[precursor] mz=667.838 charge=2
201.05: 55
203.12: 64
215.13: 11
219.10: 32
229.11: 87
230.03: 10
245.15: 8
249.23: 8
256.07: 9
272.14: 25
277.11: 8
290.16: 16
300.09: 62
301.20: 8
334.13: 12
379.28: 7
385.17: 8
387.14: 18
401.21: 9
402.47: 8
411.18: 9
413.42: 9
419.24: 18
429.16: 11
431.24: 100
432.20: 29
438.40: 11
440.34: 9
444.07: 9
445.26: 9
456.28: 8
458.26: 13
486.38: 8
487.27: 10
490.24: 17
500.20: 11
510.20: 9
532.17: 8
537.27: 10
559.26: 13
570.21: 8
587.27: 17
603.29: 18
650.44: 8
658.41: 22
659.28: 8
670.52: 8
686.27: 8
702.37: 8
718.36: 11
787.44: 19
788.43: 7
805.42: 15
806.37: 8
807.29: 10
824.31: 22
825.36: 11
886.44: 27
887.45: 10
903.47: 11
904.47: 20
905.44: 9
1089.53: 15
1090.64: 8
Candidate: AFAEALDSVPMAL - firm
PTMs: none; Theoretical neutral mass: 1333.6588 Da; Precursor neutral mass: 1333.661 Da; Residues whose order the peaks leave open: A1-F2, A12-L13
What each peak is:
201.05: 55 = b2-18
203.12: 64 = y2
215.13: 11 = unknown
219.10: 32 = b2
229.11: 87 = unknown
230.03: 10 = unknown
245.15: 8 = unknown
249.23: 8 = unknown
256.07: 9 = unknown
272.14: 25 = b3-18
277.11: 8 = unknown
290.16: 16 = b3
300.09: 62 = unknown
301.20: 8 = unknown
334.13: 12 = y3
379.28: 7 = unknown
385.17: 8 = unknown
387.14: 18 = unknown
401.21: 9 = b4-18
402.47: 8 = unknown
411.18: 9 = unknown
413.42: 9 = unknown
419.24: 18 = b4
429.16: 11 = unknown
431.24: 100 = y4
432.20: 29 = y4 isotope
438.40: 11 = unknown
440.34: 9 = unknown
444.07: 9 = unknown
445.26: 9 = unknown
456.28: 8 = unknown
458.26: 13 = unknown
486.38: 8 = unknown
487.27: 10 = unknown
490.24: 17 = b5
500.20: 11 = unknown
510.20: 9 = unknown
532.17: 8 = unknown
537.27: 10 = unknown
559.26: 13 = unknown
570.21: 8 = unknown
587.27: 17 = unknown
603.29: 18 = b6
650.44: 8 = unknown
658.41: 22 = unknown
659.28: 8 = unknown
670.52: 8 = unknown
686.27: 8 = unknown
702.37: 8 = unknown
718.36: 11 = b7
787.44: 19 = b8-18
788.43: 7 = b8-18 isotope
805.42: 15 = b8
806.37: 8 = b8 isotope
807.29: 10 = unknown
824.31: 22 = unknown
825.36: 11 = unknown
886.44: 27 = b9-18
887.45: 10 = b9-18 isotope
903.47: 11 = unknown
904.47: 20 = b9
905.44: 9 = b9 isotope
1089.53: 15 = unknown
1090.64: 8 = unknown

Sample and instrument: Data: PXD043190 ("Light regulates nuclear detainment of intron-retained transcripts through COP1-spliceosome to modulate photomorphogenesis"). The sample was obtained from Arabidopsis thaliana. The peptides result from digestion with trypsin. Which instrument and fragmentation? Orbitrap Fusion and HCD. Fragment masses are of low resolution, good to about 0.5 m/z.